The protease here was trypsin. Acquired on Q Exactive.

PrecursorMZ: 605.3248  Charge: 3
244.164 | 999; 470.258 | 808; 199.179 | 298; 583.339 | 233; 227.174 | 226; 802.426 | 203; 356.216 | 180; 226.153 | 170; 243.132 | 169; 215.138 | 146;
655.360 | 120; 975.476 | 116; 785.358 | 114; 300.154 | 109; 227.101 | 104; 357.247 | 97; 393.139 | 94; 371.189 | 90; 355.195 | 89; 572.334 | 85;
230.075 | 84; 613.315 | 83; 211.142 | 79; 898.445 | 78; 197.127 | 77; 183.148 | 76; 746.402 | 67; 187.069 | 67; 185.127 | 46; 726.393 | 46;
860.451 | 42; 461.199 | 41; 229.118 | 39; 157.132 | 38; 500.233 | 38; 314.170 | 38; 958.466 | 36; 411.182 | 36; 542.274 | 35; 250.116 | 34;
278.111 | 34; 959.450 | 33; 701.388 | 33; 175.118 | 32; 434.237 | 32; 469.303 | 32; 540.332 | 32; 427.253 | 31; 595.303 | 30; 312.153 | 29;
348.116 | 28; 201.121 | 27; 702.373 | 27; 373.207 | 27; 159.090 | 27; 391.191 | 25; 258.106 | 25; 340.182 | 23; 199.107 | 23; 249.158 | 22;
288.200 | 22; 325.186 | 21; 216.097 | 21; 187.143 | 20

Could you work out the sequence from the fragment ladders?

A neutral mass of 1812.953 Da follows from the precursor at m/z 605.3248 with charge 3+.

y series | from C-terminus | start H2O + H+ (19.018):
y2 244.164: +225.146 = a gap, perhaps K + P
y3 373.207: +129.043 = E
y4 470.258: +97.051 = P
y5 583.339: +113.081 = L/I
y6 746.402: +163.063 = Y
y7 860.451: +114.049 = N
y8 975.476: +115.025 = D
Intact peptide (MH+) less the final y ion: 838.48 = a stretch that the mass alone does not identify

b series, read from the N-terminus, starting from a proton (1.007):
b2 227.174: +226.167 = tentatively L/I + L/I
b3 356.216: +129.042 = E
b4 469.303: +113.087 = L/I
b5 540.332: +71.029 = A
b6 655.360: +115.028 = D
b7 726.393: +71.033 = A

From b 726.393, y 975.476 and the neutral mass: 113.10 = L/I

Together the steps give <gap 226.167>ELADALDNYLPE<gap 225.146>, with each open stretch written as its mass. L = Leu or Ile.

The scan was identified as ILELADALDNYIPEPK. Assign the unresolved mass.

The gap of 226.167 is IL, calculated 226.168.
The gap of 225.146 is PK, calculated 225.148.
Its calculated mass is 1812.951 Da, and the precursor gives 1812.953.

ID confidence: near certain, 99%
Ions assigned:
- y2, 244.164
- y3, 373.207
- y4, 470.258
- y5, 583.339
- y6, 746.402
- y7, 860.451
- y8, 975.476
- b2, 227.174
- b3, 356.216
- b4, 469.303
- b5, 540.332
- b6, 655.360
- b7, 726.393
- y2-H2O, 226.153
- y3-H2O, 355.195
- y8-NH3, 958.466
- a2, 199.179
- internal LA-CO, 157.132
- internal IP-CO, 183.148
- internal LA, 185.127
- internal AD, 187.069
- internal PE-CO, 199.107
- internal LD-CO, 201.121
- internal IP, 211.142
- internal LE-CO, 215.138
- internal PE, 227.101
- internal LD, 229.118
- internal DN, 230.075
- internal LE, 243.132
- internal NY-CO, 250.116
- internal ADA, 258.106
- internal NY, 278.111
- internal LAD, 300.154
- internal ELA, 314.170
- internal IPE, 340.182
- internal LADA, 371.189
- internal DNY, 393.139
- internal LELA, 427.253